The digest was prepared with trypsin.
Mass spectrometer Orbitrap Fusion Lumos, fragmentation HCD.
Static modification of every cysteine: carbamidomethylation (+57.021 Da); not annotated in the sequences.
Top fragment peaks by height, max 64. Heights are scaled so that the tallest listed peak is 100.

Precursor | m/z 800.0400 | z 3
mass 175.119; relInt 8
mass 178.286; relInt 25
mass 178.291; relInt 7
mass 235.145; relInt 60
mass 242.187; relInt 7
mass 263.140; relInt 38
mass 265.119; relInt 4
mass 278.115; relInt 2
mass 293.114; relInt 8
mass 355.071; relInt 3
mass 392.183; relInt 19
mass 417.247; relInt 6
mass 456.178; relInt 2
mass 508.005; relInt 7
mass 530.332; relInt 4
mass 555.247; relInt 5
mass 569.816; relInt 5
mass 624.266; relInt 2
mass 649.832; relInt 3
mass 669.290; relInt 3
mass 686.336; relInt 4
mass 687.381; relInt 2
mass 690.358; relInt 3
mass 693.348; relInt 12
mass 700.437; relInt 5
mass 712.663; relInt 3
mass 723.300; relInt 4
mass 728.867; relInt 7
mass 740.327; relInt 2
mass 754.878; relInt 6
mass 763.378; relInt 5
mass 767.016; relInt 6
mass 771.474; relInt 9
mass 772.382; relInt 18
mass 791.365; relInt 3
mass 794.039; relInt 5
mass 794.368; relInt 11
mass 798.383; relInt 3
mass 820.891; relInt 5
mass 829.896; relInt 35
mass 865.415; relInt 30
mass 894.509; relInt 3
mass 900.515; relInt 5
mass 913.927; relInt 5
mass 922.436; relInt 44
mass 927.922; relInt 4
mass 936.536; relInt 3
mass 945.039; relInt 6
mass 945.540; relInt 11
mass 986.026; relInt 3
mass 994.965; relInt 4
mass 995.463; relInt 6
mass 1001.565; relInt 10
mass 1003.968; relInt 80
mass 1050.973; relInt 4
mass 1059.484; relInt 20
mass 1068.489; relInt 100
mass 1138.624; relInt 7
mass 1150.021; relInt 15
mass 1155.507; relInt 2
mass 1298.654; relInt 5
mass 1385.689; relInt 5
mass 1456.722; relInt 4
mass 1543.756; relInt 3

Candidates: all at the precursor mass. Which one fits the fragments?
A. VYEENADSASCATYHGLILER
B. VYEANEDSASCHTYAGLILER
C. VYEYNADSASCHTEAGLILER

Selected: C, VYEYNADSASCHTEAGLILER.

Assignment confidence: 0.99
Interpreted peaks: 175.119 -> y_1; 235.145 -> a_2; 263.140 -> b_2; 265.119 -> int. YE-CO; 278.115 -> int. YN; 293.114 -> int. YE; 392.183 -> b_3; 417.247 -> y_3; 456.178 -> int. YEY; 530.332 -> y_4; 555.247 -> b_4; 569.816 -> y_10++; 649.832 -> y_11++; 669.290 -> b_5; 693.348 -> y_12++; 700.437 -> y_6; 712.663 -> y_19+++; 723.300 -> b_6-NH3; 728.867 -> y_13++; 740.327 -> b_6; 763.378 -> y_14-H2O++; 767.016 -> y_20+++; 771.474 -> y_7; 772.382 -> y_14++; 794.039 -> p-H2O+++; 794.368 -> p-NH3+++; 820.891 -> y_15-H2O++; 829.896 -> y_15++; 865.415 -> y_16++; 900.515 -> y_8; 913.927 -> y_17-NH3++; 922.436 -> y_17++; 994.965 -> y_18-H2O++; 995.463 -> y_18-NH3++; 1001.565 -> y_9; 1003.968 -> y_18++; 1059.484 -> y_19-H2O++; 1068.489 -> y_19++; 1138.624 -> y_10; 1150.021 -> y_20++; 1298.654 -> y_11; 1385.689 -> y_12; 1456.722 -> y_13; 1543.756 -> y_14